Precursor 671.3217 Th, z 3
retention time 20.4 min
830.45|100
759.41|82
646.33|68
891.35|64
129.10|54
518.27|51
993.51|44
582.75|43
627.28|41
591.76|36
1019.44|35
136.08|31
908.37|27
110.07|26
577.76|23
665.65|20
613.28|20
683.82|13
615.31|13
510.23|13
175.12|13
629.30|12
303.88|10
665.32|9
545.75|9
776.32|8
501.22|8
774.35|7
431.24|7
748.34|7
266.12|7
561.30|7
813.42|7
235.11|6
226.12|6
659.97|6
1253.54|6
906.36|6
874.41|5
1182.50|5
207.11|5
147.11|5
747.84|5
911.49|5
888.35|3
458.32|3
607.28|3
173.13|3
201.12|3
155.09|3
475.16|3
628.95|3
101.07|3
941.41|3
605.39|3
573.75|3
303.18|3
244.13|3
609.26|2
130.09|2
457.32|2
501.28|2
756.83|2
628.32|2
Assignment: no confident match
Precursor neutral mass: 2010.943 Da

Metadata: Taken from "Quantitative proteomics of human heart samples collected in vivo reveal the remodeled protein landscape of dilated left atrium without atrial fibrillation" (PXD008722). The sample material stems from Homo sapiens. Sample conditions: material: right atrium biopsy; clinical group: mitral valve regurgitation; fraction: 4. Protease: trypsin. MS instrument: Q Exactive | fragmentation: HCD.